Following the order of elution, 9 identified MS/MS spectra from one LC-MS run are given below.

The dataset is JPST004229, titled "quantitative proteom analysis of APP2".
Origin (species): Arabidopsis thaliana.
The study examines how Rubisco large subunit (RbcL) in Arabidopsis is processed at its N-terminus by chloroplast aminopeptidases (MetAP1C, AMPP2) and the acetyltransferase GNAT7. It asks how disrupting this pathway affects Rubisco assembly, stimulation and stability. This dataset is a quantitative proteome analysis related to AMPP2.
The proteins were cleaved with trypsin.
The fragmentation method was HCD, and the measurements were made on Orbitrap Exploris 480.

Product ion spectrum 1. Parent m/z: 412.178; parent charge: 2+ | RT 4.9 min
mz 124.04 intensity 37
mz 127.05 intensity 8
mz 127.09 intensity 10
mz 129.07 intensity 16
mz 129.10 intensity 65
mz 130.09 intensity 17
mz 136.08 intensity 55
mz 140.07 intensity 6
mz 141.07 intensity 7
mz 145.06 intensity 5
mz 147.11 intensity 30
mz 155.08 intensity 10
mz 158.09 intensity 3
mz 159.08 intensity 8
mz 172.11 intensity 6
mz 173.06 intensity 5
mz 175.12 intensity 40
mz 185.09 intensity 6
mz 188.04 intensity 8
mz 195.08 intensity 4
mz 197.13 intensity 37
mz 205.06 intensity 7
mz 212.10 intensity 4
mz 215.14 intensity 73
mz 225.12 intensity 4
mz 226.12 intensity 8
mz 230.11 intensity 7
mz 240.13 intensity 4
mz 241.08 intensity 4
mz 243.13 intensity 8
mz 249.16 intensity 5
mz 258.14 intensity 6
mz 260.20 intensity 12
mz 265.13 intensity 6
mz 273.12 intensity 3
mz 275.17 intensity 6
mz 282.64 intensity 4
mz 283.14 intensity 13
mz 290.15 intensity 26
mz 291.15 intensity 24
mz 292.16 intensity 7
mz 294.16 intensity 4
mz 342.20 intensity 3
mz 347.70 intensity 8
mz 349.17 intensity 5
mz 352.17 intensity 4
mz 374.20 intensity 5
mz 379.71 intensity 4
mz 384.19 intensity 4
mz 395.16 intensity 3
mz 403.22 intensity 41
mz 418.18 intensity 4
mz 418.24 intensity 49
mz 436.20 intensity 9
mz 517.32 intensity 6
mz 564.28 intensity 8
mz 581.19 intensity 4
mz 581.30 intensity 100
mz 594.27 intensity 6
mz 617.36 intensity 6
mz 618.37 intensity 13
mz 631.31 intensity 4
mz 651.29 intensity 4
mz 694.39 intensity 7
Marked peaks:
mz,ion
147.11,y1
260.20,y2
651.29,y5
173.06,b2
129.10,y1-H2O
130.09,y1-NH3
145.06,a2
Leading candidate: GDM(ox)EDIK (prob. 0.90)
Bond coverage: 3 of 6 | Neutral mass: 822.341 Da | Residues the ladder does not order: G1-D2, M3-D5

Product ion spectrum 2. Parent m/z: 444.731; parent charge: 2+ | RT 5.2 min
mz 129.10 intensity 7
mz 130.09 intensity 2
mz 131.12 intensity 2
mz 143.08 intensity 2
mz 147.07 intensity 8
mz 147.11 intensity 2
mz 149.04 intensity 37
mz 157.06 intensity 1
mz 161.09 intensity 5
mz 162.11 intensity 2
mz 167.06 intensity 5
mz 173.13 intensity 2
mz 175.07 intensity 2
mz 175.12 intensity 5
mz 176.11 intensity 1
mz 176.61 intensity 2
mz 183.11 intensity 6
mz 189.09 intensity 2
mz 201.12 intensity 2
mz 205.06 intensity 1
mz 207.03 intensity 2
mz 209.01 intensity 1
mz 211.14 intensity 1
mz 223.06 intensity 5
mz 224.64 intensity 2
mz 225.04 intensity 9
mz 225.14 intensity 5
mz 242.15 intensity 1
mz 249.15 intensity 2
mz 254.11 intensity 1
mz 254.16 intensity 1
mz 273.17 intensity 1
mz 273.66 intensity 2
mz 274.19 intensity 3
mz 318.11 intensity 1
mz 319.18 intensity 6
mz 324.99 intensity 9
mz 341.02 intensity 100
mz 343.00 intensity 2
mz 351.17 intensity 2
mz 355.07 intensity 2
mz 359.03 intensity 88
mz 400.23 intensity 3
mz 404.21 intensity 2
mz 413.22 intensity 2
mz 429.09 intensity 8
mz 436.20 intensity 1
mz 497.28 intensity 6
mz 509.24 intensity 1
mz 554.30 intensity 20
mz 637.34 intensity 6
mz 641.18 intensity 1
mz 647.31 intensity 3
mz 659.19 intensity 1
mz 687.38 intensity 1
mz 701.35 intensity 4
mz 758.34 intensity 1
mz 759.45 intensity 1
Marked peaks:
mz,ion
175.12,y1
274.19,y2
647.31,y6
242.15,b2
413.22,b4
758.34,y7-NH3
Leading candidate: LQNGSDVR (prob. 0.90)
Bond coverage: 4 of 7 | Neutral mass: 887.447 Da | Residues the ladder does not order: L1-Q2, N3-G4, S5-D6
Another precursor seems to contribute: STM(ox)GPPQR (2+), giving b2 189.09, y3 400.23, y4 497.28, y5 554.30, y6 701.35

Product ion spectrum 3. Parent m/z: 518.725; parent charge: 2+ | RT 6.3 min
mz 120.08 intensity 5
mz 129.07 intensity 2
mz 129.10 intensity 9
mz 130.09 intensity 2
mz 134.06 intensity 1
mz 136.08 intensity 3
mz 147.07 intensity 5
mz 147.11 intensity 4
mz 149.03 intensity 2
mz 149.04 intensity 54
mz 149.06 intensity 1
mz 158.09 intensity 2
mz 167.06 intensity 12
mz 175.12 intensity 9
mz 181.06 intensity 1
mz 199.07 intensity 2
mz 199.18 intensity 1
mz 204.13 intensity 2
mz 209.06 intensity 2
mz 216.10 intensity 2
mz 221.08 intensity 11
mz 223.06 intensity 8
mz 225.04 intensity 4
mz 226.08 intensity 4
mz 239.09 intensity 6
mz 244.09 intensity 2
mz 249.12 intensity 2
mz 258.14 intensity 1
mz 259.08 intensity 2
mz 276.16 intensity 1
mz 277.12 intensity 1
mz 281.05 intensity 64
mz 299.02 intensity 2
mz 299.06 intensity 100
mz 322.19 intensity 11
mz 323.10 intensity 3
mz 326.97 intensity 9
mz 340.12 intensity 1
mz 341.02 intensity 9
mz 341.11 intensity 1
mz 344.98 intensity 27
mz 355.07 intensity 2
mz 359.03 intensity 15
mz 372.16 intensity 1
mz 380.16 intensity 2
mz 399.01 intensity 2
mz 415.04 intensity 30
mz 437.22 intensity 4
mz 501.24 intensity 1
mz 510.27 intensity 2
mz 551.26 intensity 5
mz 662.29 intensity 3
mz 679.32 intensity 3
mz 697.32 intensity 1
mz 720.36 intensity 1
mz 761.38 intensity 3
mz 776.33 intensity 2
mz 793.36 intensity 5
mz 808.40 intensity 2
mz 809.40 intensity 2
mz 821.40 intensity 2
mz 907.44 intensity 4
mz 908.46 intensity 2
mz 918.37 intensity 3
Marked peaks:
mz,ion
175.12,y1
322.19,y2
437.22,y3
551.26,y4
679.32,y5
793.36,y6
244.09,b2
158.09,y1-NH3
662.29,y5-NH3
776.33,y6-NH3
226.08,b2-H2O
340.12,b3-H2O
341.11,b3-NH3
216.10,a2
120.08,imm. F
Leading candidate: ENNQNDFR (prob. 0.90)
Bond coverage: 6 of 7 | Neutral mass: 1035.435 Da | Residues the ladder does not order: E1-N2

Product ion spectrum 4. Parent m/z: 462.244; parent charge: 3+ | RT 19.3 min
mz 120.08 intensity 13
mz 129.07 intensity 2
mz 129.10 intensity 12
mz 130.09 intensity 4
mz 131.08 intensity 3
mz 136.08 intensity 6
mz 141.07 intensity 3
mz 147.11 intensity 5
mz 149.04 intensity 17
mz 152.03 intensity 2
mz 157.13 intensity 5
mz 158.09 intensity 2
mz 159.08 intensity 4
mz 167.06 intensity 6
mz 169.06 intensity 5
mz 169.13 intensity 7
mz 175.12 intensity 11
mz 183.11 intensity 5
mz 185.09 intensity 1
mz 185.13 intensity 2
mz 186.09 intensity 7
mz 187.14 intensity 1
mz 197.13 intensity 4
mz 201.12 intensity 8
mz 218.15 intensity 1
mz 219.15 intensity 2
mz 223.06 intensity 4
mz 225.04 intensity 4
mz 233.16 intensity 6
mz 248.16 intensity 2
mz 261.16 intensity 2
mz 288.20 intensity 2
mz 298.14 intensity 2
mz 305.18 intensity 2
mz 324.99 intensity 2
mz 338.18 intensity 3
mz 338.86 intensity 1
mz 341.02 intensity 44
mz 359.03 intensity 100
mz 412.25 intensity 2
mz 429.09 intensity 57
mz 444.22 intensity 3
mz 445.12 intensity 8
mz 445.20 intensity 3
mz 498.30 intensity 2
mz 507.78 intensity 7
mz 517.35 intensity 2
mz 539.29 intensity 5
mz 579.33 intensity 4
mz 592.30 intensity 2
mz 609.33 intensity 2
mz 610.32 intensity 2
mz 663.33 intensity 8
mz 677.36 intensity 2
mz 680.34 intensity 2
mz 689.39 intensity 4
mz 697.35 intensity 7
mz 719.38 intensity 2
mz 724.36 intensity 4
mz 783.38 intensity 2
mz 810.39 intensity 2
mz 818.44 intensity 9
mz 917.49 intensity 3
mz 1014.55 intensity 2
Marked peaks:
mz,ion
175.12,y1
517.35,y4
689.39,y6
818.44,y7
917.49,y8
1014.55,y9
507.78,y9++
186.09,b2
169.06,b2-NH3
158.09,a2
Leading candidate: GQANPVEGDTLKR (prob. 0.90)
Bond coverage: 7 of 12 | Neutral mass: 1383.710 Da | Residues the ladder does not order: G1-Q2, A3-N4, G8-D9, T10-K12

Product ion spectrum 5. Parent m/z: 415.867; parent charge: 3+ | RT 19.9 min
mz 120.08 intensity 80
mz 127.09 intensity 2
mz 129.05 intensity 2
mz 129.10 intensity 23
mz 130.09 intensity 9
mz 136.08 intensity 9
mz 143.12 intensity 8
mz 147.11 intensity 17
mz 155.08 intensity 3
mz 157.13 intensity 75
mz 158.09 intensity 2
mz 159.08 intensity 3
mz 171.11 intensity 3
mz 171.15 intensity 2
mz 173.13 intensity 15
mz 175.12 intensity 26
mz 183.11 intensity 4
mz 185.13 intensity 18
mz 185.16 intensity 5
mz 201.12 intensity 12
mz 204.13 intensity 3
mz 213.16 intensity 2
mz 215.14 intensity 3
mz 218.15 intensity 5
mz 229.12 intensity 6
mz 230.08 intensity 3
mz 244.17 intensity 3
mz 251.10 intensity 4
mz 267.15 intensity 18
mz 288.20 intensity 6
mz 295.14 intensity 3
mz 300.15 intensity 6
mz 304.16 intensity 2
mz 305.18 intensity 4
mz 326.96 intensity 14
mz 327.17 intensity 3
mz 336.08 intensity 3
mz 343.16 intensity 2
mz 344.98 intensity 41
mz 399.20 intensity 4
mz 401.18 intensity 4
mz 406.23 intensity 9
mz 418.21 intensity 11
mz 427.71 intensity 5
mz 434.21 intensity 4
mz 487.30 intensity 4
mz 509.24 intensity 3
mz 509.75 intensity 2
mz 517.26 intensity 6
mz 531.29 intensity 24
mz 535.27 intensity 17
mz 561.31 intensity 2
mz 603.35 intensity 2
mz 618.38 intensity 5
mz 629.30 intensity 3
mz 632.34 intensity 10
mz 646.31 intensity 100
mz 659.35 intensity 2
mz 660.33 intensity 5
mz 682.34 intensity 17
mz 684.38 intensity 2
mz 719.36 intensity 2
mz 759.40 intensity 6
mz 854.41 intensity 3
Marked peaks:
mz,ion
175.12,y1
288.20,y2
531.29,y4
660.33,y5
399.20,y6++
854.41,y7
427.71,y7++
509.24,y8++
229.12,b2
158.09,y1-NH3
201.12,a2
136.08,imm. Y
Leading candidate: IDYGHENEIR (prob. 0.90)
Bond coverage: 7 of 9 | Neutral mass: 1244.579 Da | Residues the ladder does not order: I1-D2, N7-E8

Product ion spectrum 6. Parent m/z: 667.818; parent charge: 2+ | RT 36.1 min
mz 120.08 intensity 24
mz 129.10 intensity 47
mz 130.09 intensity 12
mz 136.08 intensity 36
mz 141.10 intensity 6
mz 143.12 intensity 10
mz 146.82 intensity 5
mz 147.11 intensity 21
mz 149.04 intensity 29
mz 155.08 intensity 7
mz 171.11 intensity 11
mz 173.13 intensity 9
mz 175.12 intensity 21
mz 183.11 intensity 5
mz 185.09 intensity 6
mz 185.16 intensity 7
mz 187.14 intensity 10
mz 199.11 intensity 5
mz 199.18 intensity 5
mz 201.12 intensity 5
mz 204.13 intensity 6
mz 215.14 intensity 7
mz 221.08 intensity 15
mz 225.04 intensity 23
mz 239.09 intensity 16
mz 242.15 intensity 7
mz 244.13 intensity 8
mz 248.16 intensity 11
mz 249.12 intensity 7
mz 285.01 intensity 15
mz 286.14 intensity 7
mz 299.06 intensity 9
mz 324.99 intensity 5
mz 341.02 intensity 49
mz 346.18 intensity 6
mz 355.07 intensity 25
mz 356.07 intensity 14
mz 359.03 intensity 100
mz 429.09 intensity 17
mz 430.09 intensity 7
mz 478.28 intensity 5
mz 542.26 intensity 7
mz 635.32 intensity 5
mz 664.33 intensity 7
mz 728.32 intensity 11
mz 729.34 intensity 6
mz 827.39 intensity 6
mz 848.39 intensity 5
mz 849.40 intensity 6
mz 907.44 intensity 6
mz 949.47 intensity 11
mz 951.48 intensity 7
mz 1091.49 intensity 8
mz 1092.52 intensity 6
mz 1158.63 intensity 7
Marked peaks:
mz,ion
147.11,y1
248.16,y2
542.26,y4
728.32,y6
827.39,y7
1091.49,y9
244.13,b3
664.33,b7
129.10,y1-H2O
130.09,y1-NH3
120.08,imm. F
136.08,imm. Y
Leading candidate: SGVYTVGEFM(ox)TK (prob. 0.99)
Bond coverage: 7 of 11 | Neutral mass: 1333.621 Da | Residues the ladder does not order: S1-V3, Y4-T5, F9-M10

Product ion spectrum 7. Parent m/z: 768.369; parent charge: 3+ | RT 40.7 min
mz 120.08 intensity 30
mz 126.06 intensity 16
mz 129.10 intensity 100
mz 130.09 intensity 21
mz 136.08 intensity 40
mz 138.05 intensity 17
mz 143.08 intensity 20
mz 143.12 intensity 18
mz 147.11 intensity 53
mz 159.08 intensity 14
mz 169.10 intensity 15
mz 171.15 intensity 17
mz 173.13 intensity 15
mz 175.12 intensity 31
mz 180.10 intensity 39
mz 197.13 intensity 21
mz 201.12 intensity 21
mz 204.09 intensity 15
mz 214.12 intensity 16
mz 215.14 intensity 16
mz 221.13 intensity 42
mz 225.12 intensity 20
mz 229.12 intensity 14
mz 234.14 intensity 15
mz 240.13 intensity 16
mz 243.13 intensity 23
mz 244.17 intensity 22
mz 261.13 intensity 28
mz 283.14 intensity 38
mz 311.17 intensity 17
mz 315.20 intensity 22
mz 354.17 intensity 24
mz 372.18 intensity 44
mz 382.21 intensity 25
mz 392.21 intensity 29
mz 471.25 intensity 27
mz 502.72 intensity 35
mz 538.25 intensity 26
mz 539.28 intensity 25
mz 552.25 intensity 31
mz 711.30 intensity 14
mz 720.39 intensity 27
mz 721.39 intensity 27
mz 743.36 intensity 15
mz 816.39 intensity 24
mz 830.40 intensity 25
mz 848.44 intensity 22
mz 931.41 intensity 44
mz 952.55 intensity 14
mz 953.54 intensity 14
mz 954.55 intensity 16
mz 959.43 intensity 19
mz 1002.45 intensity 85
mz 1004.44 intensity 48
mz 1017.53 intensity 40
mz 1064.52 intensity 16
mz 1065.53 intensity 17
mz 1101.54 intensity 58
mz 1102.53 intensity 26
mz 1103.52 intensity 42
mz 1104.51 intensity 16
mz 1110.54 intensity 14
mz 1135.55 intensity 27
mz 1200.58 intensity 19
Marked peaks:
mz,ion
147.11,y1
234.14,y2
392.21,y4
539.28,y5
816.39,y7
931.41,y8
1002.45,y9
1200.58,y11
261.13,b2
1004.44,b8
502.72,b8++
552.25,b9++
129.10,y1-H2O
130.09,y1-NH3
197.13,b2-CH4SO
372.18,b6-H2O++
471.25,internal KNEV
120.08,imm. F
136.08,imm. Y
Leading candidate: LM(ox)ENEKNEVVVADNYFTGSK (prob. 0.99)
Bond coverage: 10 of 19 | Neutral mass: 2302.085 Da | Residues the ladder does not order: L1-M2, E3-E8, N14-Y15, T17-G18

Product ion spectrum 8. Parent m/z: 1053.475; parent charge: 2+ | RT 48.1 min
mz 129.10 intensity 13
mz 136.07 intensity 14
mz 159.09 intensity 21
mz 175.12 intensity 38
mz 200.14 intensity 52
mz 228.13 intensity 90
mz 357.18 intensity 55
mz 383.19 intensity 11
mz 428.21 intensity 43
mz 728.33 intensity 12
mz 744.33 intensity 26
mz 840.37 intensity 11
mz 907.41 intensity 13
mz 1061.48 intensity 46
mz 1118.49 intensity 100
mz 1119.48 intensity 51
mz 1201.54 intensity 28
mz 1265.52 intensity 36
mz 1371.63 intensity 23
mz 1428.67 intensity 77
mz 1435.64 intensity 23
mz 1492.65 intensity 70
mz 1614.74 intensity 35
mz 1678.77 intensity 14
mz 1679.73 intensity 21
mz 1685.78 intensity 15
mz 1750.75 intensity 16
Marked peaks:
mz,ion
175.12,y1
744.33,y5
907.41,y6
1061.48,y8
1118.49,y9
1265.52,y10
1435.64,y12
1492.65,y13
228.13,b2
357.18,b3
428.21,b4
728.33,b7
1371.63,y12-CH4SO
1614.74,y14-CH4SO
1685.78,y15-CH4SO
200.14,a2
136.07,imm. Y
159.09,imm. W
Leading candidate: NLEAWGGLM(ox)GPGYNYYER (prob. 0.99)
Bond coverage: 12 of 17 | Neutral mass: 2104.935 Da | Residues the ladder does not order: N1-L2, P11-G12, N14-E17

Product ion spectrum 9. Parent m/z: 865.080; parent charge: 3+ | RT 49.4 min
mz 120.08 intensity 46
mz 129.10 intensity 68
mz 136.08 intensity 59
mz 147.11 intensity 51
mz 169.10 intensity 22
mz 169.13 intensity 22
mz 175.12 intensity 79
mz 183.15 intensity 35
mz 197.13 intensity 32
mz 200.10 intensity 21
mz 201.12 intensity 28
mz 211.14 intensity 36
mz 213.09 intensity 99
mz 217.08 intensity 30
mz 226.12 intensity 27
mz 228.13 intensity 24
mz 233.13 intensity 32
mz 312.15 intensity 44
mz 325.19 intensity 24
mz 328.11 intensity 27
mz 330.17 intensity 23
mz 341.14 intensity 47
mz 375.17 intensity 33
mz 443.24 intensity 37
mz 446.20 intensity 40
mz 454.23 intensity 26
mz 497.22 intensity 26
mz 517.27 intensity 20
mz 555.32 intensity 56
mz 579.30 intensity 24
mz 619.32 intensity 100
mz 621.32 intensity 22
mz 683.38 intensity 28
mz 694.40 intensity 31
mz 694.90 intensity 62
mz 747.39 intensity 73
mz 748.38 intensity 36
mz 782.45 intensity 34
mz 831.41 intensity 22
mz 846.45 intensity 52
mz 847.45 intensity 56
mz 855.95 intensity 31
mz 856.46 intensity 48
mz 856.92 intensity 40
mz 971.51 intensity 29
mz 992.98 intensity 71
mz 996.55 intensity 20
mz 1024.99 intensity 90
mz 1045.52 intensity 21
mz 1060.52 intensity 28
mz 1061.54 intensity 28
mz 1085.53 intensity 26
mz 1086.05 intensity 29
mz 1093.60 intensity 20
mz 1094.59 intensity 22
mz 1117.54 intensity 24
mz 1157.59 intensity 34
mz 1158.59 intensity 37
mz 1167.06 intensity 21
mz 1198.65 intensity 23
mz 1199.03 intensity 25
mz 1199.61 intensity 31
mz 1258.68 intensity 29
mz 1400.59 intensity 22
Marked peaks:
mz,ion
175.12,y1
443.24,y4
1024.99,y18++
1060.52,y19++
1117.54,y20++
1199.03,y21++
197.13,b2
996.55,b9
1085.53,y20-CH4SO++
1167.06,y21-CH4SO++
169.13,a2
120.08,imm. F
136.08,imm. Y
Leading candidate: VPYNAPLIQFSSWM(ox)GGDRDGNPR (prob. 0.90)
Bond coverage: 7 of 22 | Neutral mass: 2592.218 Da | Residues the ladder does not order: V1-P2, P6-Q9, F10-D19, G20-P22